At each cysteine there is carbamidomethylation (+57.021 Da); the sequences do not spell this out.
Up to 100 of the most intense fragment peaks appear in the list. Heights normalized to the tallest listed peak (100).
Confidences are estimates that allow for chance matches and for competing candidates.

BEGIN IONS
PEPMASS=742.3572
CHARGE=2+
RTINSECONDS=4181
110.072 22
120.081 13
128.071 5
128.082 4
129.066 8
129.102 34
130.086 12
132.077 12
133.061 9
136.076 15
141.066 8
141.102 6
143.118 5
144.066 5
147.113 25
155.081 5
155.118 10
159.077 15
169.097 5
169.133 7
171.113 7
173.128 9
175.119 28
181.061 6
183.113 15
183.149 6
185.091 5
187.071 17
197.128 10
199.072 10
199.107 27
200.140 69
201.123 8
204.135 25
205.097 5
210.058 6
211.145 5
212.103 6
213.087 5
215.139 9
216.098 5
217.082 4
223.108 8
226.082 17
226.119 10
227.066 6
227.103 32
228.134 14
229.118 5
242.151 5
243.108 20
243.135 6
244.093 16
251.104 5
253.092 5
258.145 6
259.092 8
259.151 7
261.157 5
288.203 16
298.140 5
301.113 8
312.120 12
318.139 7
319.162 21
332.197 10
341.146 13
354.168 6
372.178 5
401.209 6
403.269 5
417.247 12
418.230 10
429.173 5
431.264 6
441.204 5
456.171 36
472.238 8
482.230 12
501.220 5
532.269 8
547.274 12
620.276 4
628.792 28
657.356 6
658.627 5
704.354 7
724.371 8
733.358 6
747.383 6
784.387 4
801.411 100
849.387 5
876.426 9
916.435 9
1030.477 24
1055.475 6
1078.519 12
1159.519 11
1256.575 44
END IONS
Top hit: NLPENDPTADELR [0.99]
Elemental formula: C61H98N18O25; Calculated mass: 1482.6951 Da; Matched intensity: 36%; Bond coverage: 10 of 12; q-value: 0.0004; Source protein: Nuclear anchorage protein 1 (anc-1, Q9N4M4); Precursor neutral mass: 1482.700 Da; Peptide ends: one end was not made by the enzyme
Assignments:
- 175.119: y1
- 200.140: a2
- 228.134: b2
- 288.203: y2
- 341.146: internal-PEN
- 401.209: y7^2+
- 417.247: y3
- 456.171: internal-PEND
- 532.269: y4
- 620.276: y11-NH3^2+
- 628.792: y11^2+
- 704.354: y6
- 733.358: prec-H2O^2+
- 784.387: y7-NH3
- 801.411: y7
- 916.435: y8
- 1030.477: y9
- 1159.519: y10
- 1256.575: y11

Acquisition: Species listed for the study: Caenorhabditis elegans and Homo sapiens. The digestion used trypsin. Recorded with HCD fragmentation (instrument: Q Exactive HF).